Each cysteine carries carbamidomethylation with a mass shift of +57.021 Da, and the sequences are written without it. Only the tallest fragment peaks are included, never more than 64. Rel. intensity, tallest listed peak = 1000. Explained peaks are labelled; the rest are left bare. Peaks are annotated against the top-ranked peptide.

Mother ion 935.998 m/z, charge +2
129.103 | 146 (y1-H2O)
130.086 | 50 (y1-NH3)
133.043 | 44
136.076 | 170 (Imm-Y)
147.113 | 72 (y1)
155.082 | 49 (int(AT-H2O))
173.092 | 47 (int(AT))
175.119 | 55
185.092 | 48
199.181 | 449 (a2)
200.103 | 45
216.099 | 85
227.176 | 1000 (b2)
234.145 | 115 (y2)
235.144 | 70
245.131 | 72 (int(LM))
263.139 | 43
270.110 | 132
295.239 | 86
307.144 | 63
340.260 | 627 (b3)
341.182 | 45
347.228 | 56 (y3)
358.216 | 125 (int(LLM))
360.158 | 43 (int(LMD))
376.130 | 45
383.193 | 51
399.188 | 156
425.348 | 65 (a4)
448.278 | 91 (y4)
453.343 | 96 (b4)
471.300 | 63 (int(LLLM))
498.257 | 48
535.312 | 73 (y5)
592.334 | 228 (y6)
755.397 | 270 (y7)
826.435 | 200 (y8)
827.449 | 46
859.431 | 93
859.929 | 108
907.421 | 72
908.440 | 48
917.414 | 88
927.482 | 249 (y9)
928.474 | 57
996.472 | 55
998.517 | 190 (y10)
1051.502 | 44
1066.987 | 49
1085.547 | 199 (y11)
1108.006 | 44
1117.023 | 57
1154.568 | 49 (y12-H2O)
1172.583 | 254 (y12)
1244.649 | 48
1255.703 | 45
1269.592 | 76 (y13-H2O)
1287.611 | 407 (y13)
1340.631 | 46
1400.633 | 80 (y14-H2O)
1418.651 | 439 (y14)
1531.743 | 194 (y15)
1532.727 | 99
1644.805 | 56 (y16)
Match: LLLLMDSSATAYGSTISK
Match probability: 99%
Alternatives: none
Chemical formula: C82H139N19O28S
Cleavages seen: 16 of 17
Neutral mass: 1869.981 Da
Order taken from the database: none

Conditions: The sample was taken from Ursus arctos arctos. The sample was digested using trypsin. Measured on Q Exactive HF (HCD).